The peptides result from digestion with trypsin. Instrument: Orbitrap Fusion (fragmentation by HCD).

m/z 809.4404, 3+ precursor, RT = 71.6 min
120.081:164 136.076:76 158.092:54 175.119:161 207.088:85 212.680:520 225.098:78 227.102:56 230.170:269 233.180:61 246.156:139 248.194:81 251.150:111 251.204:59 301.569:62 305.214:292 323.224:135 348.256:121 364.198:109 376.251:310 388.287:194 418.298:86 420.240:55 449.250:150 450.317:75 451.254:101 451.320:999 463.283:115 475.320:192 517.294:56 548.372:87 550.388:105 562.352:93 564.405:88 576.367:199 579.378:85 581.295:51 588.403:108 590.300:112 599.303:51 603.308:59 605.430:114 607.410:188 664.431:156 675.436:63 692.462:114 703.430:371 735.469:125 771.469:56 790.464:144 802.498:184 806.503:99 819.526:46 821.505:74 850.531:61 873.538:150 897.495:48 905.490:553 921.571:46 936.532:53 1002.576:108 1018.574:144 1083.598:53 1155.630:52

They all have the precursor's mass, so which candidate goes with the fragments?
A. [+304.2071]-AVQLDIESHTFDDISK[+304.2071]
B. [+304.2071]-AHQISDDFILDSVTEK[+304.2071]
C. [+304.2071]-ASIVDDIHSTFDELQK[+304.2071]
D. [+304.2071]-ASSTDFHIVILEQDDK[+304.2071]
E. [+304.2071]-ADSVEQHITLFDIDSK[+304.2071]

C, i.e. [+304.2071]-ASIVDDIHSTFDELQK[+304.2071]. Matching b and y ions: 3 for A, 2 for B, 14 for C, 3 for D and 2 for E.

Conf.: confident
Labelled peaks: 120.081: imm(F); 305.214: tag ion; 348.256: a1; 376.251: b1; 451.320: y1; 463.283: b2; 548.372: a3; 562.352: y2-NH3; 576.367: b3; 579.378: y2; 675.436: b4; 692.462: y3; 790.464: b5; 821.505: y4; 905.490: b6; 936.532: y5; 1018.574: b7; 1083.598: y6; 1155.630: b8